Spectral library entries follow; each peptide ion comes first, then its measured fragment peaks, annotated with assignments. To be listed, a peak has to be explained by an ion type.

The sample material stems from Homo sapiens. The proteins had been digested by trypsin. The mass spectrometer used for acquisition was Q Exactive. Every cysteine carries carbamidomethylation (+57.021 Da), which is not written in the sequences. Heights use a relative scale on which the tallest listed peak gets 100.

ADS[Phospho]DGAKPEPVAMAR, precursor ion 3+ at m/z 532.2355
159.08[17] = a2
175.12[15] = y1
187.07[10] = b2
227.10[11] = int PE
377.20[10] = y3
428.14[11] = b5-98
448.23[94] = y4
644.35[87] = y6
870.45[100] = y8
How sure: 99%

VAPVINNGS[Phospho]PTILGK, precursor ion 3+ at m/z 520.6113
129.10[44] = y1-18
143.12[83] = a2
147.11[17] = y1
171.11[47] = b2
204.13[100] = y2
268.16[14] = b3
310.21[13] = int PVI
317.22[78] = y3
367.24[12] = b4
430.30[27] = y4
531.35[23] = y5
628.41[86] = y6
982.53[26] = y10-98
How sure: 99%